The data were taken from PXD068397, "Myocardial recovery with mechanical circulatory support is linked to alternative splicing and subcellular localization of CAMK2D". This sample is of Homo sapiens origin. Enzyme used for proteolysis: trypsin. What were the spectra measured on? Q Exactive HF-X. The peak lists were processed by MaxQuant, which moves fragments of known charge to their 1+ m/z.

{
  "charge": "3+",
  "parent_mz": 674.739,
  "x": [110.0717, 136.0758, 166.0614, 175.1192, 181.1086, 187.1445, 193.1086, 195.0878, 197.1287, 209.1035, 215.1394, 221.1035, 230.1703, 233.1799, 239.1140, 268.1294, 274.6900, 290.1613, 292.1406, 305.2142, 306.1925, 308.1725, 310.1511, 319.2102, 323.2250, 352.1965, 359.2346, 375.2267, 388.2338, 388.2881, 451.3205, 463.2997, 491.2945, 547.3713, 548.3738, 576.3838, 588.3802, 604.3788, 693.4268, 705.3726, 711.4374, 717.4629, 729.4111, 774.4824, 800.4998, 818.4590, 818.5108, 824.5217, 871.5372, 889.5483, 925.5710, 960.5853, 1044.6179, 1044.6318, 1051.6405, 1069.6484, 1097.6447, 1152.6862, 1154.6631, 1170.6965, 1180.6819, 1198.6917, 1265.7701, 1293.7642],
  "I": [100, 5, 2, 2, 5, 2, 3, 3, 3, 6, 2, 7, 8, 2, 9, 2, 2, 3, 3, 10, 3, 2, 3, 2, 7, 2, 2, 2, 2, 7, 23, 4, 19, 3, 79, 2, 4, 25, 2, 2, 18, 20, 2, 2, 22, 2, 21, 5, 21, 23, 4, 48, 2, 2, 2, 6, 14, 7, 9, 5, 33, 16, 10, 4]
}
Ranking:
1. [TMTpro]-WILTAAHTIYPK[TMTpro] (0.50)
2. [TMTpro]-WILTAAHTLYPK[TMTpro] (0.50)
The I/L forms fit the peaks equally well.
Observed mass: 2021.195 Da
Fragment ions for the leading candidate: 110.0717 = H immonium, 548.3738 = y2, 960.5853 = b6, 1180.6819 = b8-H2O, 604.3788 = b2, 451.3205 = y1, 889.5483 = b5, 800.4998 = b4-H2O, 871.5372 = b5-H2O, 818.5108 = b4, 717.4629 = b3, 491.2945 = b1, 711.4374 = y3, 1198.6917 = b8, 1097.6447 = b7, 305.2142 = intact tag, 239.1140 = internal HT, 221.1035 = internal HT-H2O, 209.1035 = internal AH, 1069.6484 = a7, 1170.6965 = a8, 824.5217 = y4, 136.0758 = Y immonium, 181.1086 = internal AH-CO, 463.2997 = a1, 925.5710 = y5, 1293.7642 = b9-H2O, 292.1406 = internal AHT-H2O, 197.1287 = internal LT-H2O, 310.1511 = internal AHT, 187.1445 = internal LT-CO, 274.6900 = y2²⁺, 215.1394 = internal LT, 693.4268 = y3-H2O, 576.3838 = a2, 352.1965 = internal HTI, 1044.6179 = y6-H2O